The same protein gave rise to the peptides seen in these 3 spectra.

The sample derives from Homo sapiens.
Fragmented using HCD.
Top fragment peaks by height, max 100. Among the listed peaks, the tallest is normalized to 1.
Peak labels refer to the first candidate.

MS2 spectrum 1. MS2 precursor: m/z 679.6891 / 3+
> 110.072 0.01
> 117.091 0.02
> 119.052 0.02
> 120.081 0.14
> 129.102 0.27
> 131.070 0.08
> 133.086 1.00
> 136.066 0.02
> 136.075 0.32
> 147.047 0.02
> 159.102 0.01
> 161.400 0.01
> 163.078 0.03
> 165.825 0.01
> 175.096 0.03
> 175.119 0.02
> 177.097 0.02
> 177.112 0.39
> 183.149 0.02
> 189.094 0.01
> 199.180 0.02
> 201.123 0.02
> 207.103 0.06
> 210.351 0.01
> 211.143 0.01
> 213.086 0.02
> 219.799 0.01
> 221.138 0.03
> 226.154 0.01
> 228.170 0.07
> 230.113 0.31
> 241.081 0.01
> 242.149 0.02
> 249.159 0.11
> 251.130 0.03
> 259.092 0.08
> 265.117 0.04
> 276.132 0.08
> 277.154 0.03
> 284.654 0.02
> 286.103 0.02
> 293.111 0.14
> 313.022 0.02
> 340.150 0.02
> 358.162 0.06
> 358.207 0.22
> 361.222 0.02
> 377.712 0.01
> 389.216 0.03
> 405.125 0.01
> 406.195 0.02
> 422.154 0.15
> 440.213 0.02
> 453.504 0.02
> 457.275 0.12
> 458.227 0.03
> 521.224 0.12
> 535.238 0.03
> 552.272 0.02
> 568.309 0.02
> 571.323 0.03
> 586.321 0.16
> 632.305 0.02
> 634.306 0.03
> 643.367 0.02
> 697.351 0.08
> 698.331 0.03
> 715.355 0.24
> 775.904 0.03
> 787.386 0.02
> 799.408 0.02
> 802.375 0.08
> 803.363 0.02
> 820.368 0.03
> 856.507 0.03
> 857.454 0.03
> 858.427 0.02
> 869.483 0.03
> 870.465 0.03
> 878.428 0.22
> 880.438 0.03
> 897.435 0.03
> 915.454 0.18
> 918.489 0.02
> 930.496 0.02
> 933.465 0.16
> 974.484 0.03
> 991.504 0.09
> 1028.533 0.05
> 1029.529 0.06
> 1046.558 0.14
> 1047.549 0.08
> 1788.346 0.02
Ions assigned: y2 +PN (230.113); y3 +K (358.207); y4 +V (457.275); y5 +E (586.321); y6 +E (715.355); y7 +Y (878.428); y8 +L (991.504); b3 +AGF (276.132); b4 +I (389.216); b6 +QD (632.305); b8 +TS (820.368); b9 +L (933.465); b10 +I (1046.558); y2-NH3 (213.086); y5-H2O (568.309); y5-H2O^2 (284.654); y6-H2O (697.351); y6-NH3 (698.331); y8-NH3 (974.484); b8-H2O (802.375); b8-NH3 (803.363); b9-H2O (915.454); b10-H2O (1028.533); b10-NH3 (1029.529); a4 (361.222); internal SL (201.123); internal KP (226.154); internal VK (228.170); internal EE-H2O (241.081); internal IQ (242.149); internal LY-CO (249.159); internal EE (259.092); internal YE-CO (265.117); internal LY (277.154); internal YE (293.111); internal EEV-H2O (340.150); internal EEV (358.162); internal LYE (406.195); internal YEE (422.154); internal YEEV (521.224); internal LYEE (535.238); imm(F) (120.081); imm(Y) (136.075)
Proposed sequence: AGFIQDTSLILYEEVKPN (prob. 99%)

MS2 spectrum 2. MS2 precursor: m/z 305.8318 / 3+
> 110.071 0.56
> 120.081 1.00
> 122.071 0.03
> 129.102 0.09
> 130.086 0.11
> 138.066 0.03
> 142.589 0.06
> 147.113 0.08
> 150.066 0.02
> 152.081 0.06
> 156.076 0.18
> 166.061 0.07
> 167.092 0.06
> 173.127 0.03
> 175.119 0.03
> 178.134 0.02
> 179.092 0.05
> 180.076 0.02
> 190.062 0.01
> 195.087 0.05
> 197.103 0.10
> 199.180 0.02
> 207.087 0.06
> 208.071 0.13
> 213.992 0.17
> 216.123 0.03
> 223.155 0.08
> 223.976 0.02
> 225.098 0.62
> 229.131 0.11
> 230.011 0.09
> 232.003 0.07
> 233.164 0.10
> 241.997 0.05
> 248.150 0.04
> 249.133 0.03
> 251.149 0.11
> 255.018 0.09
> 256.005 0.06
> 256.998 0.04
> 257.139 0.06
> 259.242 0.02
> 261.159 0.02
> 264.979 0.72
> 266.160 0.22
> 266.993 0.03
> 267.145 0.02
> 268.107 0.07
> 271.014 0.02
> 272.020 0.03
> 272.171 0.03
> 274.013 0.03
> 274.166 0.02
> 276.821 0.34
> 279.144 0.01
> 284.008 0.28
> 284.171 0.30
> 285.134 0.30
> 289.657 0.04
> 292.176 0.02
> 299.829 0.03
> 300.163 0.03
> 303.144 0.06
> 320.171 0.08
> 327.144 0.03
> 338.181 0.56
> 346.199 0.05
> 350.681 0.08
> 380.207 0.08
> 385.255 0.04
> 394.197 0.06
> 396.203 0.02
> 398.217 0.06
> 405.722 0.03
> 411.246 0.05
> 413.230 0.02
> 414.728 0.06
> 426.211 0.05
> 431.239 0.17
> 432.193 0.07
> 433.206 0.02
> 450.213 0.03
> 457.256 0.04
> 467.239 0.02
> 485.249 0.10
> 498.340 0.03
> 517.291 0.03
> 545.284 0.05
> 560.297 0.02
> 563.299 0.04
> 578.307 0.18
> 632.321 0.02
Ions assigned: y1 +K (147.113); y2 +H (284.171); y2^2 (142.589); y3 +F (431.239); y3^2 (216.123); y4 +F (578.307); y4^2 (289.657); y5^2 +L (346.199); y6^2 +H (414.728); y6^3 (276.821); b2 +SH (225.098); b3 +L (338.181); b4 +F (485.249); b5 +F (632.321); y1-H2O (129.102); y1-NH3 (130.086); y2-H2O (266.160); y2-NH3 (267.145); y3-H2O (413.230); y4-H2O (560.297); b2-H2O (207.087); b3-H2O (320.171); b4-H2O (467.239); a2 (197.103); a4 (457.256); prec-H2O^3 (299.829); internal HL-CO (223.155); internal LF-CO (233.164); internal HL (251.149); internal FH-CO (257.139); internal LF (261.159); internal FH (285.134); internal HLF (398.217); internal HLFF (545.284); imm(H) (110.071); imm(F) (120.081); prec-H2O^3 iso1 (300.163)
Proposed sequence: SHLFFHK (prob. 99%)

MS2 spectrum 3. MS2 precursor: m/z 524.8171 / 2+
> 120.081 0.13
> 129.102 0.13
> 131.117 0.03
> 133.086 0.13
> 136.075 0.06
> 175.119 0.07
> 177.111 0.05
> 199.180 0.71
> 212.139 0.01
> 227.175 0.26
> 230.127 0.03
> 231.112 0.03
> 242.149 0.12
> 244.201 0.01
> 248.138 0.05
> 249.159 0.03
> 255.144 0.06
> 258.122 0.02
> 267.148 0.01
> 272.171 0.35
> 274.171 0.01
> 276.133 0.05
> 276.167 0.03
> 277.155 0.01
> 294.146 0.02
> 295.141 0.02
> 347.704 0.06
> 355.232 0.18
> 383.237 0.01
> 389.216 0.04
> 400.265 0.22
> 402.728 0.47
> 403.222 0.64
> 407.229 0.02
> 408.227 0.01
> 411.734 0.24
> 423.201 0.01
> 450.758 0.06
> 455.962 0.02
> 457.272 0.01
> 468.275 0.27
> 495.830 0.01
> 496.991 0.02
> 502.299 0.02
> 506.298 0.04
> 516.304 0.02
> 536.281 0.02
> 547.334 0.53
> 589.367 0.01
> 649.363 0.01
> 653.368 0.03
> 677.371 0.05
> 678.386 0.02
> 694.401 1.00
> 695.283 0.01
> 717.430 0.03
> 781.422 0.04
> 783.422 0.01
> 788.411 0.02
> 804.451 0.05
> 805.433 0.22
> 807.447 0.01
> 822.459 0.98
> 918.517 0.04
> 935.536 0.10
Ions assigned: y1 +R (175.119); y2 +P (272.171); y3 +K (400.265); y4 +F (547.334); y4^2 (274.171); y5 +F (694.401); y5^2 (347.704); y6 +Q (822.459); y6^2 (411.734); y7 +L (935.536); y7^2 (468.275); b2 +LL (227.175); b3 +Q (355.232); b4 +F (502.299); b5 +F (649.363); y2-NH3 (255.144); y3-NH3 (383.237); y5-NH3 (677.371); y6-NH3 (805.433); y6-NH3^2 (403.222); y7-NH3 (918.517); a2 (199.180); prec-NH3^2 (516.304); internal LQ (242.149); internal QF-CO (248.138); internal FF-CO (267.148); internal QF (276.133); internal FK (276.167); internal FF (295.141); internal LQF (389.216); internal QFF (423.201); internal LQFF (536.281); imm(F) (120.081)
Proposed sequence: LLQFFKPR (prob. 99%)

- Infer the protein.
  Ubiquitin carboxyl-terminal hydrolase 7 (USP7, Q93009).

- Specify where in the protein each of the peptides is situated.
  SHLFFHK (155-161), AGFIQDTSLILYEEVKPN (724-741), LLQFFKPR (864-871).

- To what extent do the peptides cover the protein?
  Together they cover 33 out of 1102 residues (3%).